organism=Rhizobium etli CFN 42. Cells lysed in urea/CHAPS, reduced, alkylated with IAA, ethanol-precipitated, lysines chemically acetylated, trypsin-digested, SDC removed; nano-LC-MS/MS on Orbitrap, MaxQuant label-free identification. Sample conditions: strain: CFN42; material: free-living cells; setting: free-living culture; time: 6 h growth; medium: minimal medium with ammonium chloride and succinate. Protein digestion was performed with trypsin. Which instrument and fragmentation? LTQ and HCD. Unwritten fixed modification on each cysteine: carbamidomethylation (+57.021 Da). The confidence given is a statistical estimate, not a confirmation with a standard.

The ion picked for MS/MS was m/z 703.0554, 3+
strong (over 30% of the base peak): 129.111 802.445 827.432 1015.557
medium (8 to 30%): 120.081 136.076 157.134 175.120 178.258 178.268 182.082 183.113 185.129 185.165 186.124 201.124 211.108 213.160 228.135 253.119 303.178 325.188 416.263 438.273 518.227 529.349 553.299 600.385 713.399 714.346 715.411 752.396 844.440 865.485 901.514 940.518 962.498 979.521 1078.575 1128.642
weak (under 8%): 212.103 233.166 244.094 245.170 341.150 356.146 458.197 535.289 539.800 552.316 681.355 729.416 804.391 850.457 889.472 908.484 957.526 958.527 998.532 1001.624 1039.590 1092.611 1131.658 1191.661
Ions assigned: y1 at 175.120; y2 at 303.178; y3 at 416.263; y4 at 529.349; y5 at 600.385; y6 at 715.411; y7 at 802.445; y8 at 901.514; y9 at 1015.557; y10 at 1128.642; y18^2+ at 940.518; b2 at 228.135; b3 at 325.188; b6 at 552.316; b9 at 908.484; b10 at 979.521; b11 at 1092.611; y9-NH3 at 998.532; b2-NH3 at 211.108; b6-NH3 at 535.289; b10-NH3 at 962.498; int(AI-CO) at 157.134; int(AI) at 185.129; int(NP) at 212.103; int(DQ) at 244.094; int(PGGLL) at 438.273; int(PGGLLD) at 553.299
Plausible peptides:
* LNPGGLLDQAINVSDALLQR (very high)
Error: +0.5 ppm | Bonds covered: 14 of 19 | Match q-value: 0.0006 | From protein: C-terminal processing peptidase protein (ctpA, Q2K2W5) | Protein positions: 220-239